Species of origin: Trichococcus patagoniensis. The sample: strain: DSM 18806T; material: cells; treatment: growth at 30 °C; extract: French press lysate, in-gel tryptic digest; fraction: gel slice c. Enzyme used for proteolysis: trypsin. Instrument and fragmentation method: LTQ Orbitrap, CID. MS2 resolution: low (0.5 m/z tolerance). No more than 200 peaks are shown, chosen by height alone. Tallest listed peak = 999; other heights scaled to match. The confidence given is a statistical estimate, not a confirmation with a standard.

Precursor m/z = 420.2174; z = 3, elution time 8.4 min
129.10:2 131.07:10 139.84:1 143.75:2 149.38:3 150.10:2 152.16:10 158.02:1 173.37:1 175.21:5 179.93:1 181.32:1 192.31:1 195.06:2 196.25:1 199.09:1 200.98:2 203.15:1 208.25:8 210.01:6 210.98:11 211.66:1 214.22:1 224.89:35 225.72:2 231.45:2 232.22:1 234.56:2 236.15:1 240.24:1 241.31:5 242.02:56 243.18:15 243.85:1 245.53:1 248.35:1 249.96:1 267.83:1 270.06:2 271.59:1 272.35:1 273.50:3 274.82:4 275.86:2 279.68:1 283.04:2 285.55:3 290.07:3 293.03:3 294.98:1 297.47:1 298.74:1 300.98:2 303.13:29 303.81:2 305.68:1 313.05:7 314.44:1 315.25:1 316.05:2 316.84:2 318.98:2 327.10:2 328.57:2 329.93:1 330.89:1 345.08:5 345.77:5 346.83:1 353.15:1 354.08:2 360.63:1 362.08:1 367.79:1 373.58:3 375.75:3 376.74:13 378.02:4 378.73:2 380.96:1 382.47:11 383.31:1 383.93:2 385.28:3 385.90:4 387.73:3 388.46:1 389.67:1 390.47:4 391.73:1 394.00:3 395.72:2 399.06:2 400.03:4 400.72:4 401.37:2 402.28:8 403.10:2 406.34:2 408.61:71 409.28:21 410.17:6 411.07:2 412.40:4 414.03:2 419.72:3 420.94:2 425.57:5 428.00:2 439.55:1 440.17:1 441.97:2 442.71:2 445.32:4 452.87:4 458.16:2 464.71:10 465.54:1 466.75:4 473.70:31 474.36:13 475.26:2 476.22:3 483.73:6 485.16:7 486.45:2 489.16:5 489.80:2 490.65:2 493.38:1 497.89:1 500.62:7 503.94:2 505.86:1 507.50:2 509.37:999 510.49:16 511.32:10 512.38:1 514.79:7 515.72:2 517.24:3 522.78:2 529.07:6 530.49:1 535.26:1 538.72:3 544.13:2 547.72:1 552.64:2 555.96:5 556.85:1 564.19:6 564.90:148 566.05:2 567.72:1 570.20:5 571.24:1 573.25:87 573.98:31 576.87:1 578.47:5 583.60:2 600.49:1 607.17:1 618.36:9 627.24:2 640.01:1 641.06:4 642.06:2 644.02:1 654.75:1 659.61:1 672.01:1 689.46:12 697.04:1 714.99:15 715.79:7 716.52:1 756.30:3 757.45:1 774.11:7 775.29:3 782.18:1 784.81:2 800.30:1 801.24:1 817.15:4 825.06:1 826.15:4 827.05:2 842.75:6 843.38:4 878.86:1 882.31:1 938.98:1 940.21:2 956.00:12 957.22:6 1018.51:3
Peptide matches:
1. LQAEQAEADKR 99%
Monoisotopic mass: 1257.6313 Da; Share of listed intensity explained: 59%; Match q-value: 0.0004; Species: Trichococcus patagoniensis; Precursor neutral mass: 1257.630 Da; Stretches of unproven order: Q5-D9, K10-R11
Fragment matches:
y9(2+) 509.37
y10(2+) 573.25
b2 242.02
y8(2+) 473.70
y2 303.13
y7(2+) 409.28